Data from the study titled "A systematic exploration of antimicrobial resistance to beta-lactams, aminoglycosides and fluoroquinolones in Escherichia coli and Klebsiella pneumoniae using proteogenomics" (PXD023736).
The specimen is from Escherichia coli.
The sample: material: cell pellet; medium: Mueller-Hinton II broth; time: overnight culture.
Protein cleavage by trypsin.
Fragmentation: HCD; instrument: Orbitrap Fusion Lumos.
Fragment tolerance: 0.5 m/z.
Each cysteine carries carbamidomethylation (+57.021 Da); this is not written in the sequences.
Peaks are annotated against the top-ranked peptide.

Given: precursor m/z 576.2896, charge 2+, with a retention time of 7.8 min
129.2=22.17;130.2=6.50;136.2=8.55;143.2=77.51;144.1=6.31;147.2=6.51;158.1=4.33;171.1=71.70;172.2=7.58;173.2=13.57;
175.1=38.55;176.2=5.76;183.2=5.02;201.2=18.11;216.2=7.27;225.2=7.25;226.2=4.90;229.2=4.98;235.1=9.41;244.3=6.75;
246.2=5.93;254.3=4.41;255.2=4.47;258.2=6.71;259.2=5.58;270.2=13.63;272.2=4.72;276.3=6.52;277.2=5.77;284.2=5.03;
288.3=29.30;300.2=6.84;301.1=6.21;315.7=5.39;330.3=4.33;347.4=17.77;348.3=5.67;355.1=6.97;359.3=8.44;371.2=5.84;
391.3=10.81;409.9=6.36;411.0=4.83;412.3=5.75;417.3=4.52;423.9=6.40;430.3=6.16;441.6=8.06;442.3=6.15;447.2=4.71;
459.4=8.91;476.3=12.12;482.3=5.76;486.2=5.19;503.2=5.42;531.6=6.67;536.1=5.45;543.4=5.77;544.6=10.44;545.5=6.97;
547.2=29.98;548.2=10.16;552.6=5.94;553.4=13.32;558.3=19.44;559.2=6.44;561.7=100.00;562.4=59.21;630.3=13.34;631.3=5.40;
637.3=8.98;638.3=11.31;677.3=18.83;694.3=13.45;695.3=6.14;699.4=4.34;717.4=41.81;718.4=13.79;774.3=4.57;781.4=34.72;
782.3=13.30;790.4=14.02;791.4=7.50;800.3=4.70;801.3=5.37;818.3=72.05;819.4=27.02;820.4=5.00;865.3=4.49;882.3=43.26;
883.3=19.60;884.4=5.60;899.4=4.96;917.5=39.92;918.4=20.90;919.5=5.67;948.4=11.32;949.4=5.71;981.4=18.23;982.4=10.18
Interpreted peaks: [(175.1, "y1 +R"), (246.2, "y2 +A"), (347.4, "y3 +T"), (476.3, "y4 +E"), (547.2, "y5 +A"), (694.3, "y6 +M[+15.9949]"), (781.4, "y7 +S"), (391.3, "y7^2"), (882.3, "y8 +T"), (981.4, "y9 +V"), (171.1, "b2 +AV"), (270.2, "b3 +V"), (371.2, "b4 +T"), (158.1, "y1-17"), (229.2, "y2-17"), (677.3, "y6-17"), (865.3, "y8-17"), (143.2, "a2"), (430.3, "a5"), (548.2, "y5 M+1"), (695.3, "y6 M+1"), (782.3, "y7 M+1"), (883.3, "y8 M+1"), (982.4, "y9 M+1")]
Sequence: AVVTSM[+15.9949]AETAR
How sure: very high, 99%
PTMs: oxidation on M6
Calculated mass: 1150.5652 Da
Mass error: -0.5 ppm
Bond coverage: 9 of 10
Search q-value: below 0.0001
Protein's organism: Escherichia coli
Neutral mass: 1150.565 Da
Order taken from the database: A1-V2